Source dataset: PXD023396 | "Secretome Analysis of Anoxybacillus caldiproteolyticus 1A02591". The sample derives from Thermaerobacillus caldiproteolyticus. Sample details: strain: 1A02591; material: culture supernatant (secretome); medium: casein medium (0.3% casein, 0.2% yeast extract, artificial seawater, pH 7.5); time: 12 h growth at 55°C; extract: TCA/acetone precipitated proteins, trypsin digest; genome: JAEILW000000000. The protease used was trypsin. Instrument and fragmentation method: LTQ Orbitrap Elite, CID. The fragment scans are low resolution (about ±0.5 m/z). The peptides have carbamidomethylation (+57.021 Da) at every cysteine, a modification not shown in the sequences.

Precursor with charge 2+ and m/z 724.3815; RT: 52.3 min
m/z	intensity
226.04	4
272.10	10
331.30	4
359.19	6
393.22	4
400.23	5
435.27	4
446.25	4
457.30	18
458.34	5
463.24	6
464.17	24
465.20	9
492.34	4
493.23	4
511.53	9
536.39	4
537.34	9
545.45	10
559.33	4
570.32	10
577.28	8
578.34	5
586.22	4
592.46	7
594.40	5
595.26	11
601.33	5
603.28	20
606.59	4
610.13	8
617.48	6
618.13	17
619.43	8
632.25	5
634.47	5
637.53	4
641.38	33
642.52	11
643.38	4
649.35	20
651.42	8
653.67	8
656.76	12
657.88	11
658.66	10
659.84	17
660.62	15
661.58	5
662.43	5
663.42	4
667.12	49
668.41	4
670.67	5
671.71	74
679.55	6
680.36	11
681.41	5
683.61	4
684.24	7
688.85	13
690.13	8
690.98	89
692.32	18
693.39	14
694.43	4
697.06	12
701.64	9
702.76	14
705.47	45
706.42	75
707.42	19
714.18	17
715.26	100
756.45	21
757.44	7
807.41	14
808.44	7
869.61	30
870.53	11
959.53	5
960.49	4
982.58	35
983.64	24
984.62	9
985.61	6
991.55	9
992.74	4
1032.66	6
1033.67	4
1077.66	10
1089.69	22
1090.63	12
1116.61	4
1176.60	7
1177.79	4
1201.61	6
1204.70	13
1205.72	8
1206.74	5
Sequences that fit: {"DKN[Deamidated]GYLDALGKPR": "98%"}
Modifications: deamidation on N3; Molecular formula: C63H102N18O21; Calculated mass: 1446.7467 Da; Mass error: +1.2 ppm; Bond coverage: 11 of 12; Protein match: Flotillin (HNR31_003644, A0A7V9ZA20); Position in protein: 190-202; Observed mass: 1446.748 Da; Order not fixed by the main ion series: P12-R13
Fragment matches:
- b2-18, 226.04
- y2, 272.10
- b3, 359.19
- y3, 400.23
- y8^2+, 435.27
- y4, 457.30
- y4 iso1, 458.34
- y10^2+, 545.45
- y5, 570.32
- y6, 641.38
- y6 iso1, 642.52
- y12^2+, 667.12
- b6, 692.32
- p-18^2+, 715.26
- y7, 756.45
- y7 iso1, 757.44
- b7, 807.41
- b7 iso1, 808.44
- y8, 869.61
- y8 iso1, 870.53
- b9, 991.55
- b9 iso1, 992.74
- y9, 1032.66
- y9 iso1, 1033.67
- y10, 1089.69
- y10 iso1, 1090.63
- b11, 1176.60
- b11 iso1, 1177.79
- y11, 1204.70
- y11 iso1, 1205.72